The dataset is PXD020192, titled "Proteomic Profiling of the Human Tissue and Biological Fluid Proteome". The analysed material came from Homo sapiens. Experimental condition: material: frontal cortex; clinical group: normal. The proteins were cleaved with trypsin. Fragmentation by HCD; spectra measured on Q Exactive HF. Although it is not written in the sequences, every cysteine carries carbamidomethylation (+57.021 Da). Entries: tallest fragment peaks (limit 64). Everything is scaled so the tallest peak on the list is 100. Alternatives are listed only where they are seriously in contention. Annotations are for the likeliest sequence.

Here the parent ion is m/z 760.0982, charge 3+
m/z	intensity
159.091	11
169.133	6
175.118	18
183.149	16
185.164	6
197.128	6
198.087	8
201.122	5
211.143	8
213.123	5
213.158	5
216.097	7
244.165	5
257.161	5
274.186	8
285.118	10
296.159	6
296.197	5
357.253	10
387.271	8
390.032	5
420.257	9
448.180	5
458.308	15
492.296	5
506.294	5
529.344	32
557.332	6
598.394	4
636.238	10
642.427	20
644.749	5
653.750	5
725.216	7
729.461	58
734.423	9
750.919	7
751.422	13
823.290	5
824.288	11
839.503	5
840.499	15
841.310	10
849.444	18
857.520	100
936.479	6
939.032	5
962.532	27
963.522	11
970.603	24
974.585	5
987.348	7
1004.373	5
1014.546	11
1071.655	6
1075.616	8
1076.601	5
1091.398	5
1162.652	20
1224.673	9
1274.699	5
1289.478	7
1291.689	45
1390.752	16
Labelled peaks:
175.12 y1+
274.19 y2+
387.27 y3+
458.31 y4+
529.34 y5+
642.43 y6+
729.46 y7+
857.52 y8+
970.60 y9+
1071.66 y10+
257.16 b2+
839.50 y8-H2O+
840.50 y8-NH3+
420.26 y8-H2O++
169.13 internal PV-CO
185.16 internal IV-CO
197.13 internal PV
198.09 internal NT-H2O
201.12 internal SL
213.16 internal IV
216.10 internal NT
296.20 internal PVV
Best candidate: KQYKPVVYSNTIQSLAAIVR (0.99)
Theoretical neutral mass: 2277.2845 Da
Mass error: -5.1 ppm
Explained intensity: 48%
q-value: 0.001
From protein: Guanine nucleotide-binding protein G(o) subunit alpha (GNAO1, P09471)
Residues: 67-86
Taxon: Homo sapiens
Measured neutral mass: 2277.273 Da
Termini: one end was not made by the enzyme